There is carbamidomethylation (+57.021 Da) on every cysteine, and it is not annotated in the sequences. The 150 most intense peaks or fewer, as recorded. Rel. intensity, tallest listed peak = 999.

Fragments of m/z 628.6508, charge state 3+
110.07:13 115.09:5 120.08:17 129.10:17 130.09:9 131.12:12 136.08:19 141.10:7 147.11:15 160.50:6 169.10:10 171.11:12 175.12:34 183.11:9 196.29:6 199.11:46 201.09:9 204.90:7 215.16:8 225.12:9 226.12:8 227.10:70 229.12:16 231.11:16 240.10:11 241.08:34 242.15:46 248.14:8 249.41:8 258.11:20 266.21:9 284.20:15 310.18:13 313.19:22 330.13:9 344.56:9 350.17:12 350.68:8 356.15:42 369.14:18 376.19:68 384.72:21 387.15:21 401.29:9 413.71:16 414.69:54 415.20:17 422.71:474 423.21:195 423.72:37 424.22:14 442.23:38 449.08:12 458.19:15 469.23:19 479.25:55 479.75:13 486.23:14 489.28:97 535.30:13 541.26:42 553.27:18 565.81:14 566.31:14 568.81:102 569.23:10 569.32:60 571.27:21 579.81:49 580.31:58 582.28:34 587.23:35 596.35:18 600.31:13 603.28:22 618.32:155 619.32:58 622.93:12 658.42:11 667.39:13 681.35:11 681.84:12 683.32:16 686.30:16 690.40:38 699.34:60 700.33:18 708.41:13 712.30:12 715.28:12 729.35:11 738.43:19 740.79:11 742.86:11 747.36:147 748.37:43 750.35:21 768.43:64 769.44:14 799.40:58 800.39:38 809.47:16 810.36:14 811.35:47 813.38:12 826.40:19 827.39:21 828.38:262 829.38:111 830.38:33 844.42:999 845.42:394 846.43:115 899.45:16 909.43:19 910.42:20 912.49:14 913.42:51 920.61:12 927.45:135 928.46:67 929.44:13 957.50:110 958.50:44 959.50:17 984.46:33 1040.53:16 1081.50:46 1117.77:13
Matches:
1. LQAEEQEVLPEELSNR [0.99]
Calculated monoisotopic mass: 1882.9272 Da
Mass error: +1.8 ppm
Bonds covered: 12 of 15
Taxon: Homo sapiens
Measured neutral mass: 1882.931 Da
Stretches of unproven order: L1-Q2, Q6-E7, S14-N15
What each peak is:
175.12 → y1
376.19 → y3
489.28 → y4
618.32 → y5
747.36 → y6
844.42 → y7
422.71 → y7++
957.50 → y8
479.25 → y8++
242.15 → b2
313.19 → b3
442.23 → b4
571.27 → b5
828.38 → b7
927.45 → b8
1040.53 → b9
600.31 → y5-H2O
729.35 → y6-H2O
826.40 → y7-H2O
827.39 → y7-NH3
413.71 → y7-H2O++
813.38 → y14-NH3++
225.12 → b2-NH3
553.27 → b5-H2O
810.36 → b7-H2O
811.35 → b7-NH3
909.43 → b8-H2O
910.42 → b8-NH3
899.45 → a8
199.11 → internal-PE-CO
201.09 → internal-AE
227.10 → internal-PE
229.12 → internal-EV
240.10 → internal-EQ-H2O
258.11 → internal-EQ
330.13 → internal-AEE
356.15 → internal-PEE
369.14 → internal-EEQ-H2O
387.15 → internal-EEQ
458.19 → internal-QAEE
469.23 → internal-LPEE
423.21 → y7++ 13C
423.72 → y7++ 13C2
424.22 → y7++ 13C3
479.75 → y8++ 13C
619.32 → y5 13C
748.37 → y6 13C
829.38 → b7 13C
830.38 → b7 13C2
845.42 → y7 13C
846.43 → y7 13C2
928.46 → b8 13C
958.50 → y8 13C
959.50 → y8 13C2

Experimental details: Species: Homo sapiens. How were the ions fragmented? By HCD.